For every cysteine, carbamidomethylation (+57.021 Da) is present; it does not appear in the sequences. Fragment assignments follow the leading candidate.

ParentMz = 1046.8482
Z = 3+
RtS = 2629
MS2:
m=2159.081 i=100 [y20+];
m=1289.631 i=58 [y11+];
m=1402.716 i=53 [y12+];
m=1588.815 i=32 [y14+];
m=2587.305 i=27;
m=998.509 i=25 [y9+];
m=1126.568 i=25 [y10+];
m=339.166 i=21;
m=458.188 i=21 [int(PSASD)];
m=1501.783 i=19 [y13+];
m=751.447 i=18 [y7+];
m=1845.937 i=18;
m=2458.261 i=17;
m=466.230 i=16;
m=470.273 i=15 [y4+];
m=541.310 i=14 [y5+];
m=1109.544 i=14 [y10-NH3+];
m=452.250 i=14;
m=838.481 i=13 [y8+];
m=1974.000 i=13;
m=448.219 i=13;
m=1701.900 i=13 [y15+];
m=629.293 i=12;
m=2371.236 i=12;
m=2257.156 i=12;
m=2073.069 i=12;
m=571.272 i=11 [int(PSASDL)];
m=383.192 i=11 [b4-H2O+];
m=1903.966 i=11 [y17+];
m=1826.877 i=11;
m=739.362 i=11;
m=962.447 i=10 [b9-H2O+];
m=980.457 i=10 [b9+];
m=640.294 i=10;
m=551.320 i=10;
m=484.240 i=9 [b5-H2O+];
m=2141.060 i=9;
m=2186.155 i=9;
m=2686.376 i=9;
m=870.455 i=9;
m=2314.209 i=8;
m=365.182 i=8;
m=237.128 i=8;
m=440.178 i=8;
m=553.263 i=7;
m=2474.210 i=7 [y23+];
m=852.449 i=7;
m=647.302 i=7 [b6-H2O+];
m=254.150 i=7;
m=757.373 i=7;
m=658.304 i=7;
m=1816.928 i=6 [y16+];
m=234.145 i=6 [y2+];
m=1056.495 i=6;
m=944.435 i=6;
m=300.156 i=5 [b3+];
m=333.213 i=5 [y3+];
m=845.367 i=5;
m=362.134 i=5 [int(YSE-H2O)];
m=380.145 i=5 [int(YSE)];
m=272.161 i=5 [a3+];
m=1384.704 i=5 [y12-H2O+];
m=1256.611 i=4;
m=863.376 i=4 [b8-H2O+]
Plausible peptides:
1. EGLTTYSEVPSASDLSVLYQCSPIAHVSK [0.99]
PTMs: only the fixed ones; Error: +0.0 ppm; Intensity explained: 61%; Observed mass: 3137.523 Da; Order taken from the database: E1-L3, T4-Y6, S7-V9, P10-A12, P23-I24, S28-K29

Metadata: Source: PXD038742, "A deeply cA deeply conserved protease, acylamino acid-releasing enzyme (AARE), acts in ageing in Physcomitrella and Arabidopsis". Protease: trypsin. Data were collected on Q Exactive.